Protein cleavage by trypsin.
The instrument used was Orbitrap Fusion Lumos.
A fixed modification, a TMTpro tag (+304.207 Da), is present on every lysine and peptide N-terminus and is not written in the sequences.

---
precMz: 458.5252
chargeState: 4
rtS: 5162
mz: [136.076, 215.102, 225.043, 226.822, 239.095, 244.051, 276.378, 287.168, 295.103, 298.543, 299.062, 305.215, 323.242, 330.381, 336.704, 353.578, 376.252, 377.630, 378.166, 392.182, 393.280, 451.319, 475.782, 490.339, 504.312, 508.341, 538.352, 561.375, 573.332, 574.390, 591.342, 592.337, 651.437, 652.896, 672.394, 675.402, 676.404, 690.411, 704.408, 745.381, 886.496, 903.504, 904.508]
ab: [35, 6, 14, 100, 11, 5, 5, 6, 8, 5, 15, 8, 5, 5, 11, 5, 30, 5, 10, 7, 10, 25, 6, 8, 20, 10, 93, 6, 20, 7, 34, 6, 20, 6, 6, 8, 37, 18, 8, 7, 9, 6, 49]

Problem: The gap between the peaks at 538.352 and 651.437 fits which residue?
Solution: That is a gap of 113.085, so it matches leucine or isoleucine (L/I) (residue mass 113.084).

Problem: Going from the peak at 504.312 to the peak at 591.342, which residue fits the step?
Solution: They sit 87.030 apart, and that matches serine (S) (residue mass 87.032).

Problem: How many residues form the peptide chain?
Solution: Residue count: 11.

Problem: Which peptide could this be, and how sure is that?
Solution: AQSVVDYLISK (very strong)

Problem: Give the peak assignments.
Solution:
mz,ion
136.076,imm Y
215.102,int. VD
305.215,tag ion
376.252,b(1)
378.166,int. VDY
392.182,int. DYL
451.319,y(1)
504.312,b(2)
538.352,y(2)
573.332,b(3)-H2O
591.342,b(3)
651.437,y(3)
672.394,b(4)-H2O
690.411,b(4)
886.496,b(6)-H2O
904.508,b(6)

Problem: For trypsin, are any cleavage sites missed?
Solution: None.

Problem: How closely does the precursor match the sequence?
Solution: That is an error of -1.7 ppm, since the calculated m/z is 458.5260.